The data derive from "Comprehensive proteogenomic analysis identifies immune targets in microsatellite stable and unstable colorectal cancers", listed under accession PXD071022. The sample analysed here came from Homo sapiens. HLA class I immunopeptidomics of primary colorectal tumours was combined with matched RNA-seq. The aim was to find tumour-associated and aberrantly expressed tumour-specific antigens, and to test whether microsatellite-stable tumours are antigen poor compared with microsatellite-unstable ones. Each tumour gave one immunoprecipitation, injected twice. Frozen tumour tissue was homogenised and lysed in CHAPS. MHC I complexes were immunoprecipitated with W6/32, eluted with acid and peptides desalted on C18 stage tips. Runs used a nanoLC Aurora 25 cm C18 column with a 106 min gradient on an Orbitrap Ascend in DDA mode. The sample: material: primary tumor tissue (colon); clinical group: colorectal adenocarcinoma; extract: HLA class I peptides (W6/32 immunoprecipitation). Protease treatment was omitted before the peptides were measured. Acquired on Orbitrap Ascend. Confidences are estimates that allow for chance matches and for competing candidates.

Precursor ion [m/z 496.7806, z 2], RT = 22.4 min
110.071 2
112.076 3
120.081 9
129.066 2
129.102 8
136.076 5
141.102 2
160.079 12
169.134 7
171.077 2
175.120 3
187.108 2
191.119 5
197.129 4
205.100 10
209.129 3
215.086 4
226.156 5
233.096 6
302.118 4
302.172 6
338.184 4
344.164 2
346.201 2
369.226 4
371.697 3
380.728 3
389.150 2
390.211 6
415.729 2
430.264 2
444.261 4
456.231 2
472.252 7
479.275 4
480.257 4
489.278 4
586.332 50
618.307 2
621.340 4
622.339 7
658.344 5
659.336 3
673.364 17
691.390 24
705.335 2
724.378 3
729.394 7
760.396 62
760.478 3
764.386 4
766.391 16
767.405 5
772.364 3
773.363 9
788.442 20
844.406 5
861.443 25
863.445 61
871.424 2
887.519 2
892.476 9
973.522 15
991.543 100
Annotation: 302.172 y3; 767.405 y7; 226.156 b2; 691.390 b6; 346.201 b6²⁺; 788.442 b7; 887.519 b8; 444.261 b8²⁺; 187.108 y2-H2O; 209.129 b2-NH3; 110.071 imm. H
Rank 1: KPHSQIPVS
Assignment confidence: fairly high
Not ruled out: none found
Modified residues: none; Formula: C44H73N13O13; Monoisotopic mass: 991.5451 Da; Precursor mass error: +1.6 ppm; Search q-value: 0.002; Protein: Integrin alpha-L (ITGAL, P20701); Protein positions: 836-844; Observed mass: 991.547 Da